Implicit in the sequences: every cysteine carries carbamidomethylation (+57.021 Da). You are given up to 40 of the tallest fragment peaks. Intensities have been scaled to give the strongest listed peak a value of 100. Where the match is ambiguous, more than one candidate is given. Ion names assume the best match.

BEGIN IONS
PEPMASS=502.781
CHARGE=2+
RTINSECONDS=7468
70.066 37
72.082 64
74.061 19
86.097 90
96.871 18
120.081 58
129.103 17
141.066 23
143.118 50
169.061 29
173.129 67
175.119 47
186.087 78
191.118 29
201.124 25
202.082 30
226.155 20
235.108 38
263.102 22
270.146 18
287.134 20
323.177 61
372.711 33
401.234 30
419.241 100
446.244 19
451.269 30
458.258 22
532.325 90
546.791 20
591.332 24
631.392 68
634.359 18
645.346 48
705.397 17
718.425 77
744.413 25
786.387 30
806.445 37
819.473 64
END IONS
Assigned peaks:
175.119 → y1
419.241 → y3
532.325 → y4
631.392 → y5
718.425 → y6
819.473 → y7
186.087 → b2
287.134 → b3
401.234 → y7-H2O(2+)
458.258 → y8-H2O(2+)
169.061 → b2-NH3
70.066 → immonium P
72.082 → immonium V
74.061 → immonium T
86.097 → immonium L/I
120.081 → immonium F
Interpretation: ANTSVLPFR (0.99)
Modified residues: none
Formula: C45H73N13O13
Calculated monoisotopic mass: 1003.5451 Da
Intensity explained: 55%
Bonds covered: 6 of 8
Stretches of unproven order: A1-N2, P7-F8

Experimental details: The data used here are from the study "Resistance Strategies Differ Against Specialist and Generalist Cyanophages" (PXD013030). Experimental condition: organism: Synechococcus; treatment: cyanophage infection. Protease: trypsin. Acquisition: HCD on Q Exactive.